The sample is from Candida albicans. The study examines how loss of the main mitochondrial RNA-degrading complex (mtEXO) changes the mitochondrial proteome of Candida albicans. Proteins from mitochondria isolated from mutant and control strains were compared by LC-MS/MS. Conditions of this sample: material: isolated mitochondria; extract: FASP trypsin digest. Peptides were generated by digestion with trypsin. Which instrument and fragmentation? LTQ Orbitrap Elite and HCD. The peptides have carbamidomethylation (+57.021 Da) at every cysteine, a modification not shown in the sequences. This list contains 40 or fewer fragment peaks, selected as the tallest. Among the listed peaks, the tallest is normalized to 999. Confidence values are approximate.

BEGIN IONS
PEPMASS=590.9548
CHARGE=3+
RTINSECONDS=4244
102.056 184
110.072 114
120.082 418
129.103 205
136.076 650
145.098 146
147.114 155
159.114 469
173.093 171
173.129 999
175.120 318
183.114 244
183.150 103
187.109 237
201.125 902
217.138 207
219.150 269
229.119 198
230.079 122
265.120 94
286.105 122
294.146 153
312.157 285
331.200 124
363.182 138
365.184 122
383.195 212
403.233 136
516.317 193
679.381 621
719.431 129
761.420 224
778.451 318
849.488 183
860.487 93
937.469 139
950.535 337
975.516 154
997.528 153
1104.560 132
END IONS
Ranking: {"SLSSEYEDVSELKER": 0.90}
Modifications: none | Precursor error: +6.0 ppm | Share of listed intensity explained: 38% | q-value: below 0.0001 | Protein match: Endoplasmic reticulum transmembrane protein (CAALFM_C202410WA, A0A1D8PGL1) | Residues: 174-188 | Species: Candida albicans | Neutral mass: 1769.843 Da | Order not shown by the fragments: S1-L2, S3-Y6, S10-E14
Annotation: 173.129 (a2), 201.125 (b2), 136.076 (imm Y), 175.120 (y1), 183.114 (b2-H2O), 761.420 (y6), 102.056 (imm E), 975.516 (y8), 1104.560 (y9), 860.487 (y7)
Likely co-fragmented peptide: EVTAVYIVER (2+, m/z 589.83): 229.119 (b2), 403.233 (y3), 516.317 (y4), 679.381 (y5), 778.451 (y6), 849.488 (y7), 950.535 (y8)